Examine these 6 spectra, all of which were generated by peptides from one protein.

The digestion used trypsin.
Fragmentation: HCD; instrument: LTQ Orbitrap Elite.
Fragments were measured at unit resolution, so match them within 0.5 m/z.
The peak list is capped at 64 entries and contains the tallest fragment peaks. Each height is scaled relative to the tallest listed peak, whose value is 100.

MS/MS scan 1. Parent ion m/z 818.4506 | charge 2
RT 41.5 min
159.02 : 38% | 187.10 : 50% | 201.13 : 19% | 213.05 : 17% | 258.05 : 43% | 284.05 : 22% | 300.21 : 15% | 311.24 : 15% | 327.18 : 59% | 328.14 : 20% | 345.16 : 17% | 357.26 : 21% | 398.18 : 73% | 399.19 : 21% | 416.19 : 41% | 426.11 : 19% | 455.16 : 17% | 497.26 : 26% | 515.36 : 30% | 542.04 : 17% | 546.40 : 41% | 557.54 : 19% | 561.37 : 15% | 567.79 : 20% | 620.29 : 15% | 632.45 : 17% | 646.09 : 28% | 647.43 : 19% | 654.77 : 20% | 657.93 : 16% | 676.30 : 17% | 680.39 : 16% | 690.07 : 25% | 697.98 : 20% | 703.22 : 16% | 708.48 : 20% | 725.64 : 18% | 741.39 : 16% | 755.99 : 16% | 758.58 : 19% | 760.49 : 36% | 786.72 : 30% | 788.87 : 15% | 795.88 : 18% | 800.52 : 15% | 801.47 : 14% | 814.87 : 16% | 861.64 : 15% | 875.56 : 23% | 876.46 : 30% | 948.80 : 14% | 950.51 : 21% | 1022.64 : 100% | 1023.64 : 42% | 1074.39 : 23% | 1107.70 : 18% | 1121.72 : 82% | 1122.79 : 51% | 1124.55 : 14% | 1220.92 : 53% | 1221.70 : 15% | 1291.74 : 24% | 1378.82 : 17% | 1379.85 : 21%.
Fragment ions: y5 = 546.40; y7 +TL = 760.49; y8 +D = 875.56; y9 +F = 1022.64; y10 +V = 1121.72; y10 2+ = 561.37; y11 +V = 1220.92; y12 +A = 1291.74; y13 +S = 1378.82; y13 2+ = 690.07; y14 2+ +A = 725.64; b2 +DA = 187.10; b3 +A = 258.05; b4 +S = 345.16; b5 +A = 416.19; b6 +V = 515.36; b9 +VFD = 876.46; y2-NH3 = 201.13; b4-H2O = 327.18; b5-H2O = 398.18; b6-H2O = 497.26; a2 = 159.02; b5-H2O isotope = 399.19; y9 isotope = 1023.64; y10 isotope = 1122.79
Rank 1: DAASAVVFDTLTVKAK
Estimated confidence: very high, 99%
Competing matches: none found

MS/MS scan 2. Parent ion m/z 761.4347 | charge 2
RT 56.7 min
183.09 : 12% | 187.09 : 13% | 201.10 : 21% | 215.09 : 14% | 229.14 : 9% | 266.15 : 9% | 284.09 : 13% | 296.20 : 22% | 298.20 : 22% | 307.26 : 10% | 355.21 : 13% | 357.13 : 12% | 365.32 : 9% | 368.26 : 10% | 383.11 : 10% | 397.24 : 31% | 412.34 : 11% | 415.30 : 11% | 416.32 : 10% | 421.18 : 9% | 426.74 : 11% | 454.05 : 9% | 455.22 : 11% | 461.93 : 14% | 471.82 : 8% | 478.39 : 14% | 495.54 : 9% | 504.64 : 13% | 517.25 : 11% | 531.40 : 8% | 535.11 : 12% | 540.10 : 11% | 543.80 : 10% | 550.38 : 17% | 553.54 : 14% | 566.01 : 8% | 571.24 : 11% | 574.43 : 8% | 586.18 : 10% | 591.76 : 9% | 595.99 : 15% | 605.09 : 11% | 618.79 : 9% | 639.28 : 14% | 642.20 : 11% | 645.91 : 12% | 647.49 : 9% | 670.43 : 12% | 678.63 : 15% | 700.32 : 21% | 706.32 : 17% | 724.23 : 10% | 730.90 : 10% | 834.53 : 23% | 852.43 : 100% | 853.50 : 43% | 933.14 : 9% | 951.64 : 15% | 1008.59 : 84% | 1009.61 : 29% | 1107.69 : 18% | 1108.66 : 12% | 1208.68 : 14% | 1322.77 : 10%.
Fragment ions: y2 +HK = 284.09; y3 +A = 355.21; y4 +G = 412.34; y6 +TE = 642.20; y8 +PL = 852.43; y8 2+ = 426.74; y9 +V = 951.64; y10 +G = 1008.59; y11 +V = 1107.69; y12 +T = 1208.68; y12 2+ = 605.09; b2 +VT = 201.10; b4 +LT = 415.30; b6 +VG = 571.24; b7 +V = 670.43; y2-H2O = 266.15; b2-H2O = 183.09; b3-H2O = 296.20; b4-H2O = 397.24; y8 isotope = 853.50; y10 isotope = 1009.61; y11 isotope = 1108.66
Rank 1: VTLTVGVPLTEGAHK
Estimated confidence: very high, 99%
Competing matches: none found

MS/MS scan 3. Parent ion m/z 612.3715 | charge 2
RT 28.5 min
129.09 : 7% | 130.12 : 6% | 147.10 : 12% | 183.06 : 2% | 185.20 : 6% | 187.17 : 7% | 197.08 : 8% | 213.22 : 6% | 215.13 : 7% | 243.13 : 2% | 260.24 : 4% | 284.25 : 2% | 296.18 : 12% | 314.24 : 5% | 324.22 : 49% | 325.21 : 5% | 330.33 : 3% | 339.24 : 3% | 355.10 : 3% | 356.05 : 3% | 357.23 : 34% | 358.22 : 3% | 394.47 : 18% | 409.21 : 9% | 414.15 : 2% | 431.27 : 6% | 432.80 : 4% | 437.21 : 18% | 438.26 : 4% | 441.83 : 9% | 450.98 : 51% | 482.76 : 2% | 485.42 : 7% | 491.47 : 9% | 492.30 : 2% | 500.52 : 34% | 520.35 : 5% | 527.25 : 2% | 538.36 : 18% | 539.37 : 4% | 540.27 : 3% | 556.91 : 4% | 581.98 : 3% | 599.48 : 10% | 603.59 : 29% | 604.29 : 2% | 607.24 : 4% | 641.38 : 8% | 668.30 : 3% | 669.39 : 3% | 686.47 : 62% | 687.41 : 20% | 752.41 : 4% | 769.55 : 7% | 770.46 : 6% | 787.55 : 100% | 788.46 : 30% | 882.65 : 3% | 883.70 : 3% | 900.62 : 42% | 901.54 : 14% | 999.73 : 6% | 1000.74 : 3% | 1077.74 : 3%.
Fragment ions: y1 +K = 147.10; y2 +L = 260.24; y3 +P = 357.23; y4 +K = 485.42; y5 +N = 599.48; y6 +S = 686.47; y7 +T = 787.55; y7 2+ = 394.47; y8 +L = 900.62; y8 2+ = 450.98; y9 +V = 999.73; y9 2+ = 500.52; y10 2+ +I = 556.91; b3 +(pyro)-QIV = 324.22; b4 +L = 437.21; b5 +T = 538.36; b10 = 1077.74; y1-H2O = 129.09; y2-NH3 = 243.13; y3-H2O = 339.24; y7-H2O = 769.55; y8-H2O = 882.65; y8-H2O 2+ = 441.83; y9-H2O 2+ = 491.47; b5-H2O = 520.35; a2 = 197.08; a3 = 296.18; a4 = 409.21; precursor-H2O 2+ = 603.59; y3 isotope = 358.22; b4 isotope = 438.26; b5 isotope = 539.37; y6 isotope = 687.41; y7 isotope = 788.46; y8 isotope = 901.54; y9 isotope = 1000.74
Rank 1: (pyro)-QIVLTSNKPLK
Estimated confidence: very high, 99%
Competing matches: none found

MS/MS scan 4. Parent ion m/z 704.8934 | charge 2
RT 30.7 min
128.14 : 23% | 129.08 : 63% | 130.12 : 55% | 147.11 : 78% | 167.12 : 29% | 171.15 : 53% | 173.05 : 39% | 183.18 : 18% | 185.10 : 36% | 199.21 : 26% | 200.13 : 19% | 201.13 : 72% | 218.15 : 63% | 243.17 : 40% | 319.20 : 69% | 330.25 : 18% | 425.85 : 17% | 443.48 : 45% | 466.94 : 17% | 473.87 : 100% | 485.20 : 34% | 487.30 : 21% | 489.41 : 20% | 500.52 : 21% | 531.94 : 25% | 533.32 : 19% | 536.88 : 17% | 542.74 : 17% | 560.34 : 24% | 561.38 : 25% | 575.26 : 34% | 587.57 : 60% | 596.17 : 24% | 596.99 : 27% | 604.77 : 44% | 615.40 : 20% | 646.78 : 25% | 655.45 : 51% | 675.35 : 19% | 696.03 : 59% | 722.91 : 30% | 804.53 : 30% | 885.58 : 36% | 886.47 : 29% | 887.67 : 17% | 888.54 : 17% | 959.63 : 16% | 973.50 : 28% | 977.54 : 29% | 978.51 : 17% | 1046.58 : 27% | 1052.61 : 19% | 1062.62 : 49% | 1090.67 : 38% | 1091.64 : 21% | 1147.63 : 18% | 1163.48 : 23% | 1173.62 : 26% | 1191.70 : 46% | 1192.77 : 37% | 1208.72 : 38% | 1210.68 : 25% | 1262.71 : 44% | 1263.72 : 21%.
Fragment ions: y1 +K = 147.11; y2 +A = 218.15; y3 +T = 319.20; y5 +TI = 533.32; y9 2+ = 473.87; y11 +FD = 1208.72; y11 2+ = 604.77; y12 2+ +T = 655.45; b2 +VT = 201.13; b9 = 977.54; b9 2+ = 489.41; b10 +I = 1090.67; b11 +T = 1191.70; b12 +A = 1262.71; y1-H2O = 129.08; b2-H2O = 183.18; b3-H2O = 330.25; b11-H2O = 1173.62; a2 = 173.05; precursor-H2O 2+ = 696.03; b9 isotope = 978.51; b10 isotope = 1091.64; b11 isotope = 1192.77; b12 isotope = 1263.72
Rank 1: VTFDGRLSTITAK
Estimated confidence: very high, 99%
Competing matches: none found

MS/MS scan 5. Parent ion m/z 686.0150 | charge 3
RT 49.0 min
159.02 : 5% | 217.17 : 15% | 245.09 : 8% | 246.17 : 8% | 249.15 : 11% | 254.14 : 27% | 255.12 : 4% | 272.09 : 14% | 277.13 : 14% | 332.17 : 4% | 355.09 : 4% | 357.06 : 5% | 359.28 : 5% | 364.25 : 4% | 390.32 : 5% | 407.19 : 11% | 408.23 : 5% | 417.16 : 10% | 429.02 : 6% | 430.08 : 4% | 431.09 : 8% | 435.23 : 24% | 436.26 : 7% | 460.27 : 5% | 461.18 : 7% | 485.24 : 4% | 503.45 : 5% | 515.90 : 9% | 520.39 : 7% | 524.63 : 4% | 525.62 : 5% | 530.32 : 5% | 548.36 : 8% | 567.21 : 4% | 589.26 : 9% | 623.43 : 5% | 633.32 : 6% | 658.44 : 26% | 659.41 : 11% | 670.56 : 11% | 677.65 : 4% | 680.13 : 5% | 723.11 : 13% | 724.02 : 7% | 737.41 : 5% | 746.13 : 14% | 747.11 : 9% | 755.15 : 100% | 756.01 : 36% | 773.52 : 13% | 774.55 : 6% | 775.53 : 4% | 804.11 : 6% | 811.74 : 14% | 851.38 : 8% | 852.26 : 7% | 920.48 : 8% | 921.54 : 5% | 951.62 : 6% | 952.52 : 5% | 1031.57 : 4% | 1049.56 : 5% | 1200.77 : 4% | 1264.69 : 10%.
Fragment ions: y3 +LVK = 359.28; y4 +T = 460.27; y6 +PT = 658.44; y7 +D = 773.52; y8 +M(ox) = 920.48; y10 2+ +EQ = 589.26; y11 +S = 1264.69; y13 2+ +PF = 755.15; y14 2+ +I = 811.74; b2 +AS = 159.02; b3 +I = 272.09; b4 +Y = 435.23; b5 +I = 548.36; y9-NH3 = 1031.57; y9-H2O 2+ = 515.90; y13-H2O 2+ = 746.13; b3-H2O = 254.14; b4-H2O = 417.16; b5-H2O = 530.32; a4 = 407.19; b4 isotope = 436.26; y6 isotope = 659.41; y7 isotope = 774.55; y8 isotope = 921.54
Rank 1: ASIYIPFSEQM(ox)DPTTLVK
Estimated confidence: very high, 99%
Competing matches: none found

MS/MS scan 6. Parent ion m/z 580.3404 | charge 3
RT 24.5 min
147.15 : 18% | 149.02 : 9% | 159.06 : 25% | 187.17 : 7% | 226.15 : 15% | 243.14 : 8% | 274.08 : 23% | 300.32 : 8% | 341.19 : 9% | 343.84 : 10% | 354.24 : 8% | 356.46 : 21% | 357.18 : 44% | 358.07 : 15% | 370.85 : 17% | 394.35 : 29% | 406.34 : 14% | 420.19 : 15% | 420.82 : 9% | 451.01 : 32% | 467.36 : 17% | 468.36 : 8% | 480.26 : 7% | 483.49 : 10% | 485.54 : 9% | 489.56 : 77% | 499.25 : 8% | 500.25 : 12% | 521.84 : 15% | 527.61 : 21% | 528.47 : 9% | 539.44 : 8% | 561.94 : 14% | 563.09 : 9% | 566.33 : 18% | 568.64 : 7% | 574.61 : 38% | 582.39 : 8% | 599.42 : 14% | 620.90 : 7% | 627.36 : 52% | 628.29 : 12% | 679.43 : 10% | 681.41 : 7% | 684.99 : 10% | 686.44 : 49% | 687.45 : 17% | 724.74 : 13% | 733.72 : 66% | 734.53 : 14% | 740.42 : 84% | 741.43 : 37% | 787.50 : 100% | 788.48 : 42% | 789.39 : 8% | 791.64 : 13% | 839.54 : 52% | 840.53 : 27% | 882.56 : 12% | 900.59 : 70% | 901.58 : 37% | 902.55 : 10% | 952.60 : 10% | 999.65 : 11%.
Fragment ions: y1 +K = 147.15; y3 +PL = 357.18; y5 +NK = 599.42; y5 2+ = 300.32; y6 +S = 686.44; y6 2+ = 343.84; y7 +T = 787.50; y7 2+ = 394.35; y8 +L = 900.59; y8 2+ = 451.01; y9 +V = 999.65; y9 2+ = 500.25; y11 2+ +QI = 620.90; y12 2+ +K = 684.99; y13 2+ +P = 733.72; y13 3+ = 489.56; b2 +SA = 159.06; b3 +D = 274.08; b5 +PK = 499.25; b6 +Q = 627.36; b7 2+ +I = 370.85; b8 +V = 839.54; b8 2+ = 420.19; b9 +L = 952.60; b10 2+ +T = 527.61; y4-H2O = 467.36; y5-NH3 = 582.39; y8-H2O = 882.56; b11-H2O 2+ = 561.94; y2-NH3 or y4 2+ = 243.14; b7 or b14 2+ = 740.42; precursor-H2O 3+ = 574.61; y3 isotope = 358.07; b6 isotope = 628.29; y6 isotope = 687.45; y7 isotope = 788.48; b8 isotope = 840.53; y8 isotope = 901.58
Rank 1: SADPKQIVLTSNKPLK
Estimated confidence: very high, 99%
Competing matches: none found

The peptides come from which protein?
SLH domain-containing protein (Ccel_3398, B8I1Q1, Ruminiclostridium cellulolyticum).

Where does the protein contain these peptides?
DAASAVVFDTLTVKAK (180-195), VTLTVGVPLTEGAHK (379-393), SADPKQIVLTSNKPLK (432-447), QIVLTSNKPLK (437-447), ASIYIPFSEQMDPTTLVK (672-689), VTFDGRLSTITAK (784-796).

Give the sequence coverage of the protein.
8% coverage, from 78 of 974 residues.